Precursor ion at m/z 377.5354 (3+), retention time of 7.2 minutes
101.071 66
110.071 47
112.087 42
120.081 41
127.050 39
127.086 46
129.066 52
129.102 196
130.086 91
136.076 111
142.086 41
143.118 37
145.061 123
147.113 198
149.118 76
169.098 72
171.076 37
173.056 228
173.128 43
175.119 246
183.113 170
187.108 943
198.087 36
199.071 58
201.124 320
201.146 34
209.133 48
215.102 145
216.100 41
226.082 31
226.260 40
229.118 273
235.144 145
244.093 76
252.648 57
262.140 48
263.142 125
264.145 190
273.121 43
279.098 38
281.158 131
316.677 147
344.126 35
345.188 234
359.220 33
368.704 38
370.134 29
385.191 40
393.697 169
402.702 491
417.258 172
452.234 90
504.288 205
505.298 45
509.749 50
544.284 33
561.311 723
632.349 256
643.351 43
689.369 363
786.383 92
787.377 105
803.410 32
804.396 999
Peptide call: IDVNGAGSGGKR
Reliability: confident
Formula: C45H79N17O17 | Precursor mass error: +0.3 ppm | Intensity explained: 40% | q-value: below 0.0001 | Precursor neutral mass: 1129.584 Da
Interpreted peaks: 112.087 imm(R-NH3) | 175.119 y1 | 198.087 internal AGS-H2O | 201.124 a2 | 209.133 y4 2+ | 216.100 internal AGS | 229.118 b2 | 252.648 y5 2+ | 273.121 internal GAGS | 281.158 y6 2+ | 316.677 y7 2+ | 345.188 y8 2+ | 393.697 y9-NH3 2+ | 417.258 y4 | 504.288 y5 | 544.284 y6-NH3 | 561.311 y6 | 632.349 y7 | 689.369 y8 | 786.383 y9-NH3 | 803.410 y9

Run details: The proteins had been digested by trypsin. Instrument = Orbitrap Exploris 480.